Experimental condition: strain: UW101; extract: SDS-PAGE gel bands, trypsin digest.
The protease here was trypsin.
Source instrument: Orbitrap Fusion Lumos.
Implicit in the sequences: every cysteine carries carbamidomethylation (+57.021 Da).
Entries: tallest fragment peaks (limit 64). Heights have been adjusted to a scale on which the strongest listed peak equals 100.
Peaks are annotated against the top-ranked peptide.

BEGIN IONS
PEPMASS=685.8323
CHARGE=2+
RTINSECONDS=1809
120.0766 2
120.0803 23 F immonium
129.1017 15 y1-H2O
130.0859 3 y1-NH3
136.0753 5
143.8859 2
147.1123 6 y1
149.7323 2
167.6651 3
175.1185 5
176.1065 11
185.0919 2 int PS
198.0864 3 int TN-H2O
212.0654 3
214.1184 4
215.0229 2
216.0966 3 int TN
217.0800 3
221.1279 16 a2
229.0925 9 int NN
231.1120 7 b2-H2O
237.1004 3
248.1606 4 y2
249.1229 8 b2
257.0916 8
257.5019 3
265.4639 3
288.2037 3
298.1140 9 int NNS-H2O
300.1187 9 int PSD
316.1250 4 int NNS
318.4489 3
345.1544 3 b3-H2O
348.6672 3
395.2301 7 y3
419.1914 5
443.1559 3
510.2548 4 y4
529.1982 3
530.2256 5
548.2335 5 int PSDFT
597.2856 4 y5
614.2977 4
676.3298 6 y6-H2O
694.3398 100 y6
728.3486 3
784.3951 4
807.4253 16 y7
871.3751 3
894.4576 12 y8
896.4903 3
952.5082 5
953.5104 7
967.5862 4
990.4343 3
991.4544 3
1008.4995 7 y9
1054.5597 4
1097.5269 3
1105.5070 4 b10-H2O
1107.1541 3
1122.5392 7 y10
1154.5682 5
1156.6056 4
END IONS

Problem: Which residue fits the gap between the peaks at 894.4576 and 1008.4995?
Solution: Subtraction gives 114.0419, which matches the residue mass of asparagine (N) (114.0429).

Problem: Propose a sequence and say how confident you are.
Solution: FTNNSIPSDFTK
Confidence: 99%
Alternatives: none close